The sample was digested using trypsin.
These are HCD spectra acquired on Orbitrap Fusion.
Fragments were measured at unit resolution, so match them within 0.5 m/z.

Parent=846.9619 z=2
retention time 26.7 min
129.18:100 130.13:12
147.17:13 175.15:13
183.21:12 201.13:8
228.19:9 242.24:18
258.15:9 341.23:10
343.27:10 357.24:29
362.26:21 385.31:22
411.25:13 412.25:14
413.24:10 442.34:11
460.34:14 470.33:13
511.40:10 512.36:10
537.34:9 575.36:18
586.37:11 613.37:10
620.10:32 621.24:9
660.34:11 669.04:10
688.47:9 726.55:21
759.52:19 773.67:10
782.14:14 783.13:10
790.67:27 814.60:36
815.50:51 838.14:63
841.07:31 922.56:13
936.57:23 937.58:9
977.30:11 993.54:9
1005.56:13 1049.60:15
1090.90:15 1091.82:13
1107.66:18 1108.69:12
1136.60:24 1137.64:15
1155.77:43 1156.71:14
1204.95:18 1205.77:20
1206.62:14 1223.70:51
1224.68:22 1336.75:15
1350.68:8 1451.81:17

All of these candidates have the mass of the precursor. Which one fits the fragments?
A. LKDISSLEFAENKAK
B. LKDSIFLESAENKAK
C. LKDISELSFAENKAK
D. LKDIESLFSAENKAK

Best fit: A
Tally of matched b and y ions: 16 for A, 12 for B, 14 for C and 13 for D.

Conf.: 99%
Annotation:
y1-H2O 129.18
y1 147.17
y2-NH3 201.13
b2 242.24
b3 357.24
a4 or y4-H2O 442.34
y4 460.34
b4 470.33
y6 660.34
y12^2 669.04
y13^2 726.55
y14^2 790.67
precursor-H2O^2 838.14
y8 936.57
y8 M+1 937.58
a9 1005.56
y9 1049.60
y10 1136.60
y10 M+1 1137.64
y11 1223.70
y11 M+1 1224.68
y12 1336.75
y13 1451.81